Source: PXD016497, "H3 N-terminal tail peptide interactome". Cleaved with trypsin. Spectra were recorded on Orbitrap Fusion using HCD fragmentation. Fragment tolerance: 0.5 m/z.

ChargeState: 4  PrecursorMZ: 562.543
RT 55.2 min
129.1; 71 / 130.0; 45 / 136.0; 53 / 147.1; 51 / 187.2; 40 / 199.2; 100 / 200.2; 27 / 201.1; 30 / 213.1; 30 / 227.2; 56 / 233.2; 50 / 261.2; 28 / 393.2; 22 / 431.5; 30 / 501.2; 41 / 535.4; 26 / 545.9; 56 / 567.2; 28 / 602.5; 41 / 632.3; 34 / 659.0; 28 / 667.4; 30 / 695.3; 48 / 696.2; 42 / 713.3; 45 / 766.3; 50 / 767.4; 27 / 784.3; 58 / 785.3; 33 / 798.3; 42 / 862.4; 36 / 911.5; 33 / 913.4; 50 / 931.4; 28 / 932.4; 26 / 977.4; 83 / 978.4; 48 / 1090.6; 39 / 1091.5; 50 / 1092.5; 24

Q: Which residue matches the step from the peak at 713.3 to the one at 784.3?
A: The gap amounts to 71.0; the matching residue is alanine (A) at residue mass 71.0.

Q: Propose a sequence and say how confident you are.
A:
1. EGRPSGEAFIILDTEEDLKK (99%)

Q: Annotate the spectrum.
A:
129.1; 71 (y1-H2O) / 130.0; 45 (none) / 136.0; 53 (none) / 147.1; 51 (y1) / 187.2; 40 (b2) / 199.2; 100 (none) / 200.2; 27 (none) / 201.1; 30 (none) / 213.1; 30 (none) / 227.2; 56 (none) / 233.2; 50 (none) / 261.2; 28 (none) / 393.2; 22 (b8++) / 431.5; 30 (y7++) / 501.2; 41 (none) / 535.4; 26 (none) / 545.9; 56 (y9++) / 567.2; 28 (b6-NH3) / 602.5; 41 (y10++) / 632.3; 34 (y5) / 659.0; 28 (y11++) / 667.4; 30 (none) / 695.3; 48 (none) / 696.2; 42 (none) / 713.3; 45 (b7) / 766.3; 50 (b8-H2O) / 767.4; 27 (b8-H2O 13C) / 784.3; 58 (b8) / 785.3; 33 (b8 13C) / 798.3; 42 (none) / 862.4; 36 (y7) / 911.5; 33 (none) / 913.4; 50 (none) / 931.4; 28 (b9) / 932.4; 26 (none) / 977.4; 83 (y8) / 978.4; 48 (y8 13C) / 1090.6; 39 (y9) / 1091.5; 50 (none) / 1092.5; 24 (none)

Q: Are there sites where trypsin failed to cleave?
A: Total missed: 1 (after K19).